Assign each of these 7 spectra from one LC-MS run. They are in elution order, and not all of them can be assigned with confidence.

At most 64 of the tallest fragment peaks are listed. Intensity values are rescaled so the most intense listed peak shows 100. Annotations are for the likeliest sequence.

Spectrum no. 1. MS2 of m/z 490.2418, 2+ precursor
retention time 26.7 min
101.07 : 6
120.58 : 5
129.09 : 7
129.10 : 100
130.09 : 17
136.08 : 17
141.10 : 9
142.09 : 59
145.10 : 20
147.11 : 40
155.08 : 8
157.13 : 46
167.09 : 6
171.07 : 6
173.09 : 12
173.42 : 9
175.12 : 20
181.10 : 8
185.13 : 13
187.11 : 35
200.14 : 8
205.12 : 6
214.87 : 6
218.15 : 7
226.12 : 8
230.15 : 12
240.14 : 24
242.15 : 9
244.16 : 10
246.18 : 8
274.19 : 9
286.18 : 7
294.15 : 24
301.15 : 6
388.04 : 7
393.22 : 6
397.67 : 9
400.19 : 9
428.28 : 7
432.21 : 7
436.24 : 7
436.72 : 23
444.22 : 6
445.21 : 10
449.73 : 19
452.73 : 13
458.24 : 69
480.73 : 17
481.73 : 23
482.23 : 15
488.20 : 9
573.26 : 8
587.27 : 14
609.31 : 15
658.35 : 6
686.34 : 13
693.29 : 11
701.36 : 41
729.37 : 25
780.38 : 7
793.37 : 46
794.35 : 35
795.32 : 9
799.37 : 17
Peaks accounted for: {"147.11": "y1 +K", "294.15": "y2 +M[Oxidation]", "393.22": "y3 +V", "793.37": "y7", "488.20": "b4", "587.27": "b5 +V", "686.34": "b6 +V", "129.10": "y1-H2O", "130.09": "y1-NH3", "230.15": "y2-CH4SO", "428.28": "y4-CH4SO", "729.37": "y7-CH4SO", "226.12": "b2-H2O", "458.24": "precursor-CH4SO 2+", "481.73": "precursor-NH3 2+"}
Candidates:
- K[Carboxymethyl]GEDVVM[Oxidation]K, 75%

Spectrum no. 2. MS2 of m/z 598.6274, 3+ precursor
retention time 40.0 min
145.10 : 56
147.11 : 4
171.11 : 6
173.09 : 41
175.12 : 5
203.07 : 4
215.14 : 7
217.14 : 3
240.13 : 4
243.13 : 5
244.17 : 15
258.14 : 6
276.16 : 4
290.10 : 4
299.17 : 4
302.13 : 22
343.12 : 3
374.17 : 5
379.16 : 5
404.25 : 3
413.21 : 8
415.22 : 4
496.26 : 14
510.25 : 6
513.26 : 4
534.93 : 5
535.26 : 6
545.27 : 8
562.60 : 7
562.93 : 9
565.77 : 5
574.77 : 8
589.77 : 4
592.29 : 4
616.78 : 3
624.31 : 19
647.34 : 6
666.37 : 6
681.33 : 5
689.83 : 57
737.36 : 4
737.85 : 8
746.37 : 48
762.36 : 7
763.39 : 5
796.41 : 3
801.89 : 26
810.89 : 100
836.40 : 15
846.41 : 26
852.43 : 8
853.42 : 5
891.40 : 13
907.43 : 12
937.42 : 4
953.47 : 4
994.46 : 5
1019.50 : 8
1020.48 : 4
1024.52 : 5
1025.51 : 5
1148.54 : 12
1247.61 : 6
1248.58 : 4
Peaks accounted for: {"147.11": "y1 +K", "276.16": "y2 +E", "404.25": "y3 +K", "647.34": "y5 +NE", "762.36": "y6 +D", "891.40": "y7 +E", "1019.50": "y8 +K", "510.25": "y8 2+", "1148.54": "y9 +E", "574.77": "y9 2+", "1247.61": "y10 +V", "624.31": "y10 2+", "689.83": "y11 2+ +M", "746.37": "y12 2+ +I", "810.89": "y13 2+ +E", "846.41": "y14 2+ +A", "173.09": "b2 +TA", "302.13": "b3 +E", "415.22": "b4 +I", "258.14": "y2-H2O", "565.77": "y9-H2O 2+", "737.36": "y12-H2O 2+", "737.85": "y12-NH3 2+", "801.89": "y13-H2O 2+", "145.10": "a2", "592.29": "precursor-H2O 3+", "215.14": "int(EI-CO)", "243.13": "int(EI)", "374.17": "int(EIM)"}
Candidates:
- TAEIMVEKEDNEKEK picked at isotope +1, 99%
Intensity explained: 71% | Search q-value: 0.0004 | Order not shown by the fragments: N11-E12

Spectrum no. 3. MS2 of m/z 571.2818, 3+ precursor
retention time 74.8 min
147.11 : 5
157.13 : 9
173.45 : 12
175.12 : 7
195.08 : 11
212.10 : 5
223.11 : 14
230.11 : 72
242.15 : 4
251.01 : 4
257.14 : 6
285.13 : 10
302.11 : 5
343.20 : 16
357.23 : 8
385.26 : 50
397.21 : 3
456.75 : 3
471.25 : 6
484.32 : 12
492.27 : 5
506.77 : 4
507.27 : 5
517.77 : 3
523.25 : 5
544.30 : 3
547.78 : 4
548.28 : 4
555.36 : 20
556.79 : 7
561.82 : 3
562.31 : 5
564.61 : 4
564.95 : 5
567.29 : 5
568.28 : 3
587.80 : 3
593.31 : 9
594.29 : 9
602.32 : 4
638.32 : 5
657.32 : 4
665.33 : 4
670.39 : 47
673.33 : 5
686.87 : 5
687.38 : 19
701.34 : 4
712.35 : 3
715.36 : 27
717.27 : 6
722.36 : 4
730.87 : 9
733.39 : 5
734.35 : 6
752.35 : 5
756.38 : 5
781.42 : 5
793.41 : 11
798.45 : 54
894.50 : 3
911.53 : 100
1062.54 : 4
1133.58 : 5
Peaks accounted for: {"175.12": "y1 +R", "733.39": "y6", "1062.54": "y9 +DTI", "1133.58": "y10 +A", "567.29": "y10 2+", "730.87": "y14 2+", "385.26": "y3-NH3", "715.36": "y6-H2O", "722.36": "y14-NH3 2+", "223.11": "a2", "564.95": "precursor-H2O 3+"}
Candidates:
- SYGNGVADTIDSEVKR picked at isotope +1, 50%

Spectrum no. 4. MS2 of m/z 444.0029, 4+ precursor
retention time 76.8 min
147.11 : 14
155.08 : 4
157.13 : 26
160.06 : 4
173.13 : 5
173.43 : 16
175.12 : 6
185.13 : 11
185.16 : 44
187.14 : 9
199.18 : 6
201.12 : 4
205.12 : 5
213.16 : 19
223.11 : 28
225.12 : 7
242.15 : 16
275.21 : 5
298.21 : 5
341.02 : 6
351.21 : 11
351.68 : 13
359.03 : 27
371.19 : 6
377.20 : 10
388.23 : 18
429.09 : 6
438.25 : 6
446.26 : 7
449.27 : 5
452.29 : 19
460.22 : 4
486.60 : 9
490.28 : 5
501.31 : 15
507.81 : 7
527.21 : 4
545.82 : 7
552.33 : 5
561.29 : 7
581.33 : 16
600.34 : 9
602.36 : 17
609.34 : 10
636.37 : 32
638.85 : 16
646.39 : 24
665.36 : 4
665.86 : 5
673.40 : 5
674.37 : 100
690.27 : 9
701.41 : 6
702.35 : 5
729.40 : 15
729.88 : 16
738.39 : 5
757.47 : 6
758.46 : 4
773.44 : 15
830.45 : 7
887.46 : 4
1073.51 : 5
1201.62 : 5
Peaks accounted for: none
Candidates: unassigned

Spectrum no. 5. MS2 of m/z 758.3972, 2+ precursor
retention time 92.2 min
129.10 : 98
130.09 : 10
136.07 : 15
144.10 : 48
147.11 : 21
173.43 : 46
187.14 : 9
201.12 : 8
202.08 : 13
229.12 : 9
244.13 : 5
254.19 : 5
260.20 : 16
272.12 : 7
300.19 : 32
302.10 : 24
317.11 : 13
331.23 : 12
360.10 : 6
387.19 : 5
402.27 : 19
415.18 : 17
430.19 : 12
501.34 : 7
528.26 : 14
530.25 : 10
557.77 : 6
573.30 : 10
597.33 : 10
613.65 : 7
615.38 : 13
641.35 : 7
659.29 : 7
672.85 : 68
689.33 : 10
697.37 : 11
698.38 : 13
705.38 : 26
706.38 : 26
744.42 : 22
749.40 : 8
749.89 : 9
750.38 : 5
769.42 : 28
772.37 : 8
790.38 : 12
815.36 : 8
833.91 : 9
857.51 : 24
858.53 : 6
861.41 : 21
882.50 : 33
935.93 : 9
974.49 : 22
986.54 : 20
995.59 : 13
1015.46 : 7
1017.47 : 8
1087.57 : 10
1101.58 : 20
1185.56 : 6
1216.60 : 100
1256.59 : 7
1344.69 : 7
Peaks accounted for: none
Candidates: not identified

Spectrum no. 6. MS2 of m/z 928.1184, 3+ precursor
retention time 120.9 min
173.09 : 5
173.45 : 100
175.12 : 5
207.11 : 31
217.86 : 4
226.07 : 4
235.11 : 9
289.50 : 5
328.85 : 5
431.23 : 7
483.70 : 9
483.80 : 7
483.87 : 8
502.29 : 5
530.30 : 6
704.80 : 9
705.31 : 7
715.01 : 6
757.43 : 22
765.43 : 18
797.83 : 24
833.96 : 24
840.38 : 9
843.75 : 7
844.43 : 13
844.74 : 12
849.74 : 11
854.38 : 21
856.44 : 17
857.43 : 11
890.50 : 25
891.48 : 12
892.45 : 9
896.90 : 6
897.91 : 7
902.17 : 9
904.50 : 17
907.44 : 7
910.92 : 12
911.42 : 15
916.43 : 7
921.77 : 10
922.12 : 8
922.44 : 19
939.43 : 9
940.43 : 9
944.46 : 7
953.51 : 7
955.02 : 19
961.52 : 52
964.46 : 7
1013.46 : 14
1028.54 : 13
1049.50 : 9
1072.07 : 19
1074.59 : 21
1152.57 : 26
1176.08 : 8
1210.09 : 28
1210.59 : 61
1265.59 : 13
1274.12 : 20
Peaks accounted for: {"175.12": "y1 +R", "431.23": "y4 +GAQ", "530.30": "y5 +V", "757.43": "y8 +GGL", "904.50": "y9 +F", "961.52": "y10 +G", "1074.59": "y11 +L", "765.43": "y15 2+", "833.96": "y16 2+ +H", "890.50": "y17 2+ +L", "955.02": "y18 2+ +E", "1028.54": "y19 2+ +F", "1072.07": "y20 2+ +S", "1152.57": "y21 2+ +C[+58.0055]", "1210.09": "y22 2+ +D", "1274.12": "y23 2+ +Q", "235.11": "b2 +SF", "704.80": "b11 2+", "797.83": "b13 2+ +GE", "854.38": "b14 2+ +I", "910.92": "b15 2+ +L", "939.43": "b16 2+ +G", "1176.08": "b21 2+", "1265.59": "y23-NH3 2+", "207.11": "a2", "921.77": "precursor-H2O 3+", "922.12": "precursor-NH3 3+", "911.42": "b15 2+ 13C", "1210.59": "y22 2+ 13C"}
Candidates:
- SFQDC[+58.0055]SFELHRGEILGFGGLVGAQR picked at isotope +1, 90%

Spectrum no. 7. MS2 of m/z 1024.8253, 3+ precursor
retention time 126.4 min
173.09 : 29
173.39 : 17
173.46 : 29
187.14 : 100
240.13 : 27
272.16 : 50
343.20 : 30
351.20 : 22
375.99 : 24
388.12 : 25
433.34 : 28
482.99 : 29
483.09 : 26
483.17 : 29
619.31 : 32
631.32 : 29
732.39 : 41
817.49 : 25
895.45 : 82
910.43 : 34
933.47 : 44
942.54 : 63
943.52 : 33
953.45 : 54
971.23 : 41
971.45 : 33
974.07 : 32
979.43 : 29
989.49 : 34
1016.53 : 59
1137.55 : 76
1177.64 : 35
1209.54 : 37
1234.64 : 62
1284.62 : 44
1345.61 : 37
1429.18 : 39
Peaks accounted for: {"619.31": "y6", "732.39": "y7 +L", "895.45": "y8 +Y", "1137.55": "y10 +NQ", "1284.62": "y11 +F", "1209.54": "y22 2+", "1429.18": "y27 2+", "272.16": "y3-NH3", "187.14": "a2", "240.13": "int(PAA)", "343.20": "int(AASL)"}
Candidates:
- TIPAASLSC[+58.0055]ASDKDALNAFNQYLNTDAAK picked at isotope +1, 90%

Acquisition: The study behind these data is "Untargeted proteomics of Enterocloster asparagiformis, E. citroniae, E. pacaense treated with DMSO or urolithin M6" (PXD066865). Study of urolithin metabolism by gut Enterocloster species. Cultures of E. asparagiformis, E. citroniae and E. pacaense were treated with urolithin M6 or DMSO vehicle, and untargeted proteomics was used to find proteins induced by the urolithin, leading to a 10-hydroxy urolithin dehydroxylase operon (uxd). Experimental condition: material: cell lysate; treatment: vehicle (DMSO); time: 4 h. Enzymatic digestion was performed using trypsin. The instrument was Orbitrap Fusion.